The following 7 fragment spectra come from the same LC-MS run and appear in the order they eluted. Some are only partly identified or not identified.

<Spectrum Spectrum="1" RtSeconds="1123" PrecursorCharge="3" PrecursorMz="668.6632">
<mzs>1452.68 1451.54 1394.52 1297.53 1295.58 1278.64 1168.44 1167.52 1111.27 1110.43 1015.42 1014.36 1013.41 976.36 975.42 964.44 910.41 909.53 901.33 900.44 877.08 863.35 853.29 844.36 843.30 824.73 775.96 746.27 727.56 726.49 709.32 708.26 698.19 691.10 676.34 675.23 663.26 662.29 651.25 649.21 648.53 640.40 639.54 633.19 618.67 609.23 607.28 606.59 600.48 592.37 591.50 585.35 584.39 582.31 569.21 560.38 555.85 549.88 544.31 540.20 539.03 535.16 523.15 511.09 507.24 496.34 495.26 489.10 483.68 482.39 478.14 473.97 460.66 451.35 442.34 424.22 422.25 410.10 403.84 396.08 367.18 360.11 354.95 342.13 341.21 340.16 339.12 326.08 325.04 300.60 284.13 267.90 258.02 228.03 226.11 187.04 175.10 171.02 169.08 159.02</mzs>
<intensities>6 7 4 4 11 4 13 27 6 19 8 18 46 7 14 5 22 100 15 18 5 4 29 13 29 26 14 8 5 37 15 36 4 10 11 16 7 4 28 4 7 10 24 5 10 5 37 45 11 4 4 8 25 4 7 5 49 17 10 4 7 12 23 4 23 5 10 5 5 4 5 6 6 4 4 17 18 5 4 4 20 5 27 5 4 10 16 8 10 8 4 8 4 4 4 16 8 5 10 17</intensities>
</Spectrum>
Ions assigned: none
ID: unidentified

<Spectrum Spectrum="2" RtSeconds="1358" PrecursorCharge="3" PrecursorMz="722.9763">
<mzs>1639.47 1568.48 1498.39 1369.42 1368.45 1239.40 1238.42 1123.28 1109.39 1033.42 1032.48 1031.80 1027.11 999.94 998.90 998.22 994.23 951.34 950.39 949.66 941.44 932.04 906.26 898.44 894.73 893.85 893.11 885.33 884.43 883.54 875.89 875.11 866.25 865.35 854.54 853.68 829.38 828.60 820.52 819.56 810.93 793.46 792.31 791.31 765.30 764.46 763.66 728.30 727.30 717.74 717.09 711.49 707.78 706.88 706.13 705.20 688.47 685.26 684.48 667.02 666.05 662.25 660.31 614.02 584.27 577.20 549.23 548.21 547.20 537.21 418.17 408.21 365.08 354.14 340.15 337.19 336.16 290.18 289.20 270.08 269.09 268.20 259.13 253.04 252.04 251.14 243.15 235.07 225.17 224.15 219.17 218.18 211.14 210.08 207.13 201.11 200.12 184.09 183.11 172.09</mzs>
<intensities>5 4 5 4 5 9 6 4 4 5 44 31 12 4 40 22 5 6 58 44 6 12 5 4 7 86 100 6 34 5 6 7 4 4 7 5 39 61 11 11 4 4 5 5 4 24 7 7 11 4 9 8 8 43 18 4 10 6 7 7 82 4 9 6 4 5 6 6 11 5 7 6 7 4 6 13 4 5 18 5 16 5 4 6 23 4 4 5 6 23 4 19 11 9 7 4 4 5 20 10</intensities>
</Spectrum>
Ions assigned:
y2: 218.18
y3: 289.20
y4: 418.17
y4^2: 210.08
y5: 547.20
y6: 662.25
y7: 791.31
y8: 906.26
y12^2: 706.13
y14^2: 828.60
y15^2: 893.11
y16^2: 949.66
y17^2: 998.22
y17^3: 666.05
b2: 172.09
b3: 269.09
b9: 941.44
b12^2: 688.47
b15^2: 875.11
y2-H2O: 200.12
y14-H2O^2: 819.56
b3-H2O: 251.14
b3-NH3: 252.04
a7: 727.30
precursor-H2O^3: 717.09
ID: NGPLEEDGERYDEDEEAAK picked at isotope +1 (very likely, 90%)

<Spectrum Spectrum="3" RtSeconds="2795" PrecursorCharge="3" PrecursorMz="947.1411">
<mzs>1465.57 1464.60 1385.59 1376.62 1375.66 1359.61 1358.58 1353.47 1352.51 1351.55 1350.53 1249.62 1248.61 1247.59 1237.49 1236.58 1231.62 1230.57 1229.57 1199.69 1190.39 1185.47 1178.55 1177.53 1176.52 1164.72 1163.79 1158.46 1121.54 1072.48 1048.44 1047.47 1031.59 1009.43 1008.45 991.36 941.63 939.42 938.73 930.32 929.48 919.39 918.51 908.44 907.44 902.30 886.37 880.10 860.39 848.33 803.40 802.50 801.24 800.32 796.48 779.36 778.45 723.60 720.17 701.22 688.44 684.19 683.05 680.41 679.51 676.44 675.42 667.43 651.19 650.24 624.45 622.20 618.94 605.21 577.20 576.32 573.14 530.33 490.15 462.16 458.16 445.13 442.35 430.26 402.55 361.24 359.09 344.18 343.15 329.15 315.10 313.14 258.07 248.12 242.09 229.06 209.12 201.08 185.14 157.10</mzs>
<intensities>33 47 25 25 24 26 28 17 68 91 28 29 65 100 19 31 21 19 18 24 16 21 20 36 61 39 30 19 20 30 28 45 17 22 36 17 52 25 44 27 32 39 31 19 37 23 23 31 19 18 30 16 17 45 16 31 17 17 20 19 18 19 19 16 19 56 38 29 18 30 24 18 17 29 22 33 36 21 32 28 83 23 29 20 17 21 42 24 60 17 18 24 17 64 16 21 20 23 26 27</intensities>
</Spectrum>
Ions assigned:
y2: 248.12
y3: 361.24
y4: 462.16
y5: 576.32
y6: 675.42
y7: 803.40
y8: 918.51
y9: 1047.47
y10: 1176.52
y11: 1247.59
y11^2: 624.45
y12: 1375.66
y12^2: 688.44
y14^2: 802.50
y15^2: 860.39
y18^2: 1031.59
y21^2: 1199.69
y21^3: 800.32
b2: 185.14
b3: 313.14
b6: 650.24
b7: 778.45
b8: 907.44
b9: 1008.45
b10: 1121.54
b11: 1236.58
b11^2: 618.94
b12: 1351.55
b12^2: 676.44
b13: 1464.60
y11-H2O: 1229.57
y11-NH3: 1230.57
b9-NH3: 991.36
b12-H2O^2: 667.43
a2: 157.10
b8+i: 908.44
b9+i: 1009.43
y9+i: 1048.44
y10+i: 1177.53
b11+i: 1237.49
y11+i: 1248.61
b12+i: 1352.51
b13+i: 1465.57
ID: ALQEAHQQ[+0.9840]TLDDLQAEEDKVNTLTK (likely, 70%) or ALQEAHQ[+0.9840]QTLDDLQAEEDKVNTLTK (long shot, 30%)
The doubt is over which residue is modified.

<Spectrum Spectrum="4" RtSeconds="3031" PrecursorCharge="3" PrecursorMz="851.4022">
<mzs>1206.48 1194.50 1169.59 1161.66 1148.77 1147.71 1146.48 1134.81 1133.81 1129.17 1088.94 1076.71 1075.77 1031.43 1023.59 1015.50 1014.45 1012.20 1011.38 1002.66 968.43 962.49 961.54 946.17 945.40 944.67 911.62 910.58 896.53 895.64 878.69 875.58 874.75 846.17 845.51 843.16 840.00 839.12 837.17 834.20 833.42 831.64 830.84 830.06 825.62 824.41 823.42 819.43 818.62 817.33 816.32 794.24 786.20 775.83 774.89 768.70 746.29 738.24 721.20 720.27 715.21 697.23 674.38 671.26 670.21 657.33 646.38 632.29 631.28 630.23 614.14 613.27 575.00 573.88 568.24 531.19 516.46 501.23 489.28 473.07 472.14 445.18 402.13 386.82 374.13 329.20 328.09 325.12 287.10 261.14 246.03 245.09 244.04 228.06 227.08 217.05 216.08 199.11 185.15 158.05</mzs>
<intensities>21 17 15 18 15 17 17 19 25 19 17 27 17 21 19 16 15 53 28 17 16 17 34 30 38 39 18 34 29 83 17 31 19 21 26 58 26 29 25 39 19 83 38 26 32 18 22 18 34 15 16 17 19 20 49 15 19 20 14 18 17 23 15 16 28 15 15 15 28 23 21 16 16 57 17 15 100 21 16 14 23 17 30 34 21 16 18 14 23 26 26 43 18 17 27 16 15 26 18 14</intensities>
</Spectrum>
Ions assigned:
y5: 501.23
y6: 657.33
y7^2: 386.82
y10: 1031.43
y10^2: 516.46
y11: 1146.48
y11^2: 573.88
y12^2: 631.28
y14^2: 746.29
y15^2: 774.89
y16^2: 839.12
y17^2: 895.64
y18^2: 944.67
b2: 216.08
b8: 875.58
b2-NH3: 199.11
b5-H2O: 489.28
a3: 245.09
ID: QSGSFRVLQGMVDDGSDDRPAGTR picked at isotope +1 (likely, 75%) or QSGSFRVLQ[+0.9840]GMVDDGSDDRPAGTR (long shot, 10%) or another sequence or form (long shot, 15%)
The extra dalton could be deamidation or an isotope peak.

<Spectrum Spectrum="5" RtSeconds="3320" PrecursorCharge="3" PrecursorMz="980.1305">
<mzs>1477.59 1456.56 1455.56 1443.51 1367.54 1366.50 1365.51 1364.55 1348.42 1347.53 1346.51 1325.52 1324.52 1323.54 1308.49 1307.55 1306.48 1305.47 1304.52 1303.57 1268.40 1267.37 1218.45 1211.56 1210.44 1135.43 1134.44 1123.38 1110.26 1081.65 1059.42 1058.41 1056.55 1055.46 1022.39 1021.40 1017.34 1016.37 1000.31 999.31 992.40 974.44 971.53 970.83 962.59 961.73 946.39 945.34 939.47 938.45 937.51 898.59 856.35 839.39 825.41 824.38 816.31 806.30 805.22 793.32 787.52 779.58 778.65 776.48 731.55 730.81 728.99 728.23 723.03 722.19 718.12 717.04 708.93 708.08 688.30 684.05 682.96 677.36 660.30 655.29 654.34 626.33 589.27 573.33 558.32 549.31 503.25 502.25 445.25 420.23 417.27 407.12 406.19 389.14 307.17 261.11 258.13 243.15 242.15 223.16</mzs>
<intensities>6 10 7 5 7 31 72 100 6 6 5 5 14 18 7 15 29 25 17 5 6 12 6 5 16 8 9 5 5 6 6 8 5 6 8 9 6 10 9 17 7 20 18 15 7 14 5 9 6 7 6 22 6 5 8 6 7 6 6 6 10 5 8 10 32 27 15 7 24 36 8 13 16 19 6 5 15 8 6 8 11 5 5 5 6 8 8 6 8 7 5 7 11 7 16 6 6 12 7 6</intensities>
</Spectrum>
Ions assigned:
y2: 307.17
y3: 420.23
y4: 549.31
y5: 677.36
y6: 776.48
y8: 992.40
y9: 1123.38
y11: 1267.37
y12: 1364.55
y12^2: 682.96
y13: 1477.59
y17^2: 961.73
b2: 243.15
b3: 406.19
b7: 856.35
b8: 1016.37
b11: 1323.54
b13^2: 787.52
b19^2: 1081.65
y8-H2O: 974.44
y12-H2O: 1346.51
b4-NH3: 502.25
b8-NH3: 999.31
b11-H2O: 1305.47
b11-NH3: 1306.48
b12-H2O^2 or b12-NH3^2: 722.19
y10 or b10: 1210.44
b8-NH3+i: 1000.31
b8+i: 1017.34
y11+i: 1268.40
b11-NH3+i: 1307.55
b11+i: 1324.52
y12+i: 1365.51
ID: QNYLAEHC[+57.0215]PPLHIPGSMSEVQELC[+57.0215]K picked at isotope +1 (near certain, 99%)

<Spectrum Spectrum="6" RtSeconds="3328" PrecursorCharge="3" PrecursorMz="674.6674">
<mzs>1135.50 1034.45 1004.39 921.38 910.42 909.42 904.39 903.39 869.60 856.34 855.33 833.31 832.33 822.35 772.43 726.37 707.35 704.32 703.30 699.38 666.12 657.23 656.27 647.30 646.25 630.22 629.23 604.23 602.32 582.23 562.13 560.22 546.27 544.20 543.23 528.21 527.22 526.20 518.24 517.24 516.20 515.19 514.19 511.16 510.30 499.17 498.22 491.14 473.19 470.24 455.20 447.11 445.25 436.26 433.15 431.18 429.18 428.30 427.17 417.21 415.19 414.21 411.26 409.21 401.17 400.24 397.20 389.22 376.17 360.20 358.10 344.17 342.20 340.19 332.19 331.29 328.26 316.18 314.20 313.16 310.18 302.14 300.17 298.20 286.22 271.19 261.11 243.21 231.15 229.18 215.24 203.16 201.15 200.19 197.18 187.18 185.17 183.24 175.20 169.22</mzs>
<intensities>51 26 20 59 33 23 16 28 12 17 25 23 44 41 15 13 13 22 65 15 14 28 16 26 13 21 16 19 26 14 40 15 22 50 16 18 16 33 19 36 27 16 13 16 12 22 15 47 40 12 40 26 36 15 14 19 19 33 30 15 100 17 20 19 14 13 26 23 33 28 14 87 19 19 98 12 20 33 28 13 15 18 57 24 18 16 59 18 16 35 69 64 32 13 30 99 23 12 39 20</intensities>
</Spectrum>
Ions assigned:
y4: 332.19
y5: 389.22
y7: 517.24
y8: 646.25
y9: 703.30
y10: 832.33
y11: 903.39
y12: 1004.39
y14^2: 602.32
b2: 215.24
b3: 286.22
b4: 415.19
b5: 528.21
b11^2: 560.22
y4-H2O: 314.20
y8-NH3: 629.23
b4-H2O: 397.20
b5-H2O: 510.30
a2: 187.18
y9+i: 704.32
y10+i: 833.31
ID: TLAQ[+0.9840]LFSGAQTAEGEGAGGGAK (toss-up, 55%) or TLAQLFSGAQTAEGEGAGGGAK picked at isotope +1 (long shot, 35%) or TLAQLFSGAQ[+0.9840]TAEGEGAGGGAK (long shot, 5%)

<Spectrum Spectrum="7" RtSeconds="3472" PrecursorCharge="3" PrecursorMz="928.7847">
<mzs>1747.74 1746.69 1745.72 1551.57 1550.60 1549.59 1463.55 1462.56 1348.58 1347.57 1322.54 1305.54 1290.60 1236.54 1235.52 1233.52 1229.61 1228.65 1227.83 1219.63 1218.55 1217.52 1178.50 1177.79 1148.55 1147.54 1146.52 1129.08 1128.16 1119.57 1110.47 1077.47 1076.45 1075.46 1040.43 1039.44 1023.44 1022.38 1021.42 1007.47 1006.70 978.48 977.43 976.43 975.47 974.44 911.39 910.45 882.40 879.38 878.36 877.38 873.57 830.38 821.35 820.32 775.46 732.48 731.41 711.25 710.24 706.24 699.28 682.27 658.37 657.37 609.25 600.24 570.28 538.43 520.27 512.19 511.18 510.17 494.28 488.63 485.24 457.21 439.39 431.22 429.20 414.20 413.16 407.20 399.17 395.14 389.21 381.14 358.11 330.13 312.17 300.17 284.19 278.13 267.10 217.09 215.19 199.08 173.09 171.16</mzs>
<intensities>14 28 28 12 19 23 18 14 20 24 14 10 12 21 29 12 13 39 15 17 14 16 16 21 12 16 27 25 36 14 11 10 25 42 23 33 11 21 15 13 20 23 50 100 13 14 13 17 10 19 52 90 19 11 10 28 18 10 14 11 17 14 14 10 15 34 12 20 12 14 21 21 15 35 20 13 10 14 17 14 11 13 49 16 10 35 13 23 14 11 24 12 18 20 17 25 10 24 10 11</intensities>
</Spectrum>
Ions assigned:
y2: 278.13
y3: 407.20
y5: 657.37
y6: 820.32
y7: 877.38
y7^2: 439.39
y8: 976.43
y9: 1075.46
y9^2: 538.43
y10: 1146.52
y11: 1233.52
y12: 1290.60
y13: 1347.57
y14: 1462.56
y15: 1549.59
y15^2: 775.46
y17: 1745.72
y17^2: 873.57
y19^2: 1006.70
y21^2: 1128.16
y22^2: 1177.79
b2: 217.09
b3: 330.13
b4: 431.22
b8: 910.45
b9: 1039.44
b11: 1235.52
b12: 1322.54
b4-H2O: 413.16
b5-H2O: 512.19
b9-H2O: 1021.42
b11-H2O: 1217.52
a8: 882.40
y4 or b9^2: 520.27
b4-H2O+i: 414.20
y5+i: 658.37
y6+i: 821.35
y7+i: 878.36
y8+i: 977.43
b9+i: 1040.43
y9+i: 1076.45
y10+i: 1147.54
b11-H2O+i: 1218.55
b11+i: 1236.54
y13+i: 1348.58
y15+i: 1550.60
y17+i: 1746.69
ID: ESITVGWHEPVSN[+0.9840]GGSAVVGYHLEMK (very likely, 85%) or another sequence or form (long shot, 15%)

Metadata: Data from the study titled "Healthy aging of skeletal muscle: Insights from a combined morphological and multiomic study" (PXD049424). Sample from Homo sapiens. Label-free proteomic profiling of healthy human skeletal muscle biopsies from two groups, to describe molecular differences in muscle under physiological conditions. The proteomes of the two groups were compared as part of a combined morphological, transcriptomic and proteomic study. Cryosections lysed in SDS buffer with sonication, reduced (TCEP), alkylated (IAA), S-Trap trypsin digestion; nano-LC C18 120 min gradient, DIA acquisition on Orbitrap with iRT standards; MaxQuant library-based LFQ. The peptides come from proteins digested with trypsin. The spectra come from Orbitrap Fusion Lumos, and fragmentation was by HCD. Fragments were measured at unit resolution, so match them within 0.5 m/z.